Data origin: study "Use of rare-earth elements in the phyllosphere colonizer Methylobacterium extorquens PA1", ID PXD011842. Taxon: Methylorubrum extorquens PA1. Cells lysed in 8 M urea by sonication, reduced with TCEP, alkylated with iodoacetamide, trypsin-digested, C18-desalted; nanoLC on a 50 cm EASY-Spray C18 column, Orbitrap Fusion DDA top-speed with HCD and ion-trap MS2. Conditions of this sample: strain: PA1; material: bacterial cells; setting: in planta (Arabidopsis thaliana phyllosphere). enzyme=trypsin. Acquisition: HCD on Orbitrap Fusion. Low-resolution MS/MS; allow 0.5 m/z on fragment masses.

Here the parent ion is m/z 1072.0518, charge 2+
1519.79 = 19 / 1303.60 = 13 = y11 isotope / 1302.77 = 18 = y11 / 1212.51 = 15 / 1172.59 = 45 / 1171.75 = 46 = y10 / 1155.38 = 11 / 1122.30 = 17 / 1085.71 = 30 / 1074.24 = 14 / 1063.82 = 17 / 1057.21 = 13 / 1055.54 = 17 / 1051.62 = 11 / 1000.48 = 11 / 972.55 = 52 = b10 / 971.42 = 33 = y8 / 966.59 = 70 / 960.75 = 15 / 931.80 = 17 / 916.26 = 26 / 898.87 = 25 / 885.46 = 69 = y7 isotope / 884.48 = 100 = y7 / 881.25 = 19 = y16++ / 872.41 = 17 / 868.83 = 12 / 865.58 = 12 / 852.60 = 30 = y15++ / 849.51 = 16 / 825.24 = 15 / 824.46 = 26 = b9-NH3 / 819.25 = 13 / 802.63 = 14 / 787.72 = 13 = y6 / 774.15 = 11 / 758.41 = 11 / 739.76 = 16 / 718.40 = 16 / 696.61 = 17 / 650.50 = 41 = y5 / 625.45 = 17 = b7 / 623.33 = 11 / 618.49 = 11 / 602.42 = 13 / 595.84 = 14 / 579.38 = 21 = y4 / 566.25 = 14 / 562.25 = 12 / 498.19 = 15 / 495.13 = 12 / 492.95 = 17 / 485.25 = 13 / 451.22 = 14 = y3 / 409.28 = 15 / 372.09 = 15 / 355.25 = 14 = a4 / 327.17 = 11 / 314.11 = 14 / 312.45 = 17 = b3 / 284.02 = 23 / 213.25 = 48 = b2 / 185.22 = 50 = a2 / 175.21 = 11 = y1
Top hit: VIVAGGQESMSLSPHAQYLR (confident, 99%)
Modifications: none
Molecular formula: C93H151N27O29S
Monoisotopic mass: 2142.0892 Da
Error: -0.1 ppm
Bonds covered: 14 of 19
Precursor neutral mass: 2142.089 Da
Residues the ladder does not order: V1-I2, G6-Q7, E8-S9, S11-L12, Y18-L19